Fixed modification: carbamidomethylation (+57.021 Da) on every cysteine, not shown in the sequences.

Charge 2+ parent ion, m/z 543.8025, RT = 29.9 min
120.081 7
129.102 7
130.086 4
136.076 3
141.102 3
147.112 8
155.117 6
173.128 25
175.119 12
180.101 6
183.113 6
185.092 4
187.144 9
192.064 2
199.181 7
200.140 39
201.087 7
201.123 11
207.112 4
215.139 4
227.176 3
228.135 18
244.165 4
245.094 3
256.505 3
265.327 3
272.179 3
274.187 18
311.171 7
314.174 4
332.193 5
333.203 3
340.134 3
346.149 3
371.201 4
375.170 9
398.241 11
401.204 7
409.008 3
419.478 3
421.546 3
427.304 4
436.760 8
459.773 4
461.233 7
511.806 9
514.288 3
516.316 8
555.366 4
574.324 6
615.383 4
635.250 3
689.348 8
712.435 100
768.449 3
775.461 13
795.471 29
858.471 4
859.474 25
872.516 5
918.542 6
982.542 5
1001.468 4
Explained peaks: 175.12 -> y1 | 200.14 -> a2 | 228.14 -> b2 | 245.09 -> internal M[+15.9949]P | 274.19 -> y2 | 311.17 -> b3-CH4SO | 375.17 -> b3 | 511.81 -> parent-CH4SO++ | 516.32 -> y4 | 615.38 -> y5 | 712.44 -> y6 | 795.47 -> y7-CH4SO | 859.47 -> y7
Sequence: NIM[+15.9949]PVLEVR - secure, 99%
Mods: oxidation on M3 | Share of listed intensity explained: 51% | Precursor neutral mass: 1085.590 Da

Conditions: The peptides result from digestion with trypsin. Instrument = Q Exactive HF; fragmentation = HCD.